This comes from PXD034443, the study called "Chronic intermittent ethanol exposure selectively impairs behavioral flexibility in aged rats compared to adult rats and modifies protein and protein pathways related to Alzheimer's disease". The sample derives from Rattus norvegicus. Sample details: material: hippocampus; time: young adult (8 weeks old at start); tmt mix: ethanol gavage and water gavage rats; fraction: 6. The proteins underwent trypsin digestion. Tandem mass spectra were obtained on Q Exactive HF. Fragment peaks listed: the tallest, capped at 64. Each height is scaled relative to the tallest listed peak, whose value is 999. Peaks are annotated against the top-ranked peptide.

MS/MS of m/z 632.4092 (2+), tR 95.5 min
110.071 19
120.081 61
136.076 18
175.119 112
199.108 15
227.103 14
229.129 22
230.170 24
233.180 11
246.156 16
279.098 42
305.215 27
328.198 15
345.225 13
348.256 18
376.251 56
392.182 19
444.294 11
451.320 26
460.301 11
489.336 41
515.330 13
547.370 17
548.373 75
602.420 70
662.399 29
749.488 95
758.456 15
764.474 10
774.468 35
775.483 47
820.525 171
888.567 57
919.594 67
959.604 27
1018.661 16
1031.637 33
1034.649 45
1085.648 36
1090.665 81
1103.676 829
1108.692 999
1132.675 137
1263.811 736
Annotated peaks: Imm-F at 120.081 | y1 at 175.119 | y2-NH3 at 229.129 | y2 at 246.156 | tag ion at 305.215 | y3-NH3 at 328.198 | y3 at 345.225 | a1 at 348.256 | b1 at 376.251 | y4 at 444.294 | b2 at 489.336 | y5 at 515.330 | b3 at 602.420 | y6 at 662.399 | b4 at 749.488 | y7-NH3 at 758.456 | y7 at 775.483 | b5 at 820.525 | y8 at 888.567 | b6 at 919.594 | b7 at 1018.661 | p at 1263.811
Candidate peptides:
  (+304.21)-AILFAVVAR (0.99)
Modified residues: a TMTpro tag on the N-terminus
Chemical formula: C54[13C]7H103N13[15N]2O13
Theoretical neutral mass: 1262.8035 Da
Matched intensity: 40%
Bonds covered: 8 of 8
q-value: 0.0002
Source protein: Vesicle-associated membrane protein 7 (Vamp7, Q9JHW5)
Location: 2-10
Species: Rattus norvegicus
Precursor neutral mass: 1262.804 Da
Order not fixed by the main ion series: none